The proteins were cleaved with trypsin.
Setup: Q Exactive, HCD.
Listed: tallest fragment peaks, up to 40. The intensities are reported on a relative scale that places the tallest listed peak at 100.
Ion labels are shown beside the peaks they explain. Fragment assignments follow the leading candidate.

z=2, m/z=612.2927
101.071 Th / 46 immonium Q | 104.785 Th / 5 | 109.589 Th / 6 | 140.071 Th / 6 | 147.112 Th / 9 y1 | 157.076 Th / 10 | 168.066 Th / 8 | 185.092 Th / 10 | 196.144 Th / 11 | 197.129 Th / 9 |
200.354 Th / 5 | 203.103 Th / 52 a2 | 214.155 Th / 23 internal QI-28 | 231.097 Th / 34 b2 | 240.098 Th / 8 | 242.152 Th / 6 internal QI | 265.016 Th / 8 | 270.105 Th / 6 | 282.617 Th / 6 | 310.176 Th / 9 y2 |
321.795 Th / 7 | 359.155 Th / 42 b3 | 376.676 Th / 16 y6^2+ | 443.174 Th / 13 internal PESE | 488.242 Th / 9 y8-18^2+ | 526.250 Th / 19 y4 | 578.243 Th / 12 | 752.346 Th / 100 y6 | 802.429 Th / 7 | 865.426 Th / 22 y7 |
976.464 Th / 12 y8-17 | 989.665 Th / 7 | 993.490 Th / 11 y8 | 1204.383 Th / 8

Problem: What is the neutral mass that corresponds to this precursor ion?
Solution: Taking the proton mass 1.00728 off the m/z and then multiplying by 2 gives 1222.571 Da.

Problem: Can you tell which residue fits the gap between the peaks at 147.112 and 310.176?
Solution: The match is tyrosine (Y): gap 163.064, residue mass 163.063.

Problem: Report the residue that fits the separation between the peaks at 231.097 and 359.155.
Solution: Peak-to-peak difference 128.058; matches glutamine (Q), residue mass 128.059.

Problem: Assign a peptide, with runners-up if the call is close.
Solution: TEQIPESEYK
Match probability: 99%
Other contenders: none

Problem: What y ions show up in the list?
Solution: y1, y2, y4, y6, y7 and y8.

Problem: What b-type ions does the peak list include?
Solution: b2 and b3.

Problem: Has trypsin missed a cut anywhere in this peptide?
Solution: No missed sites.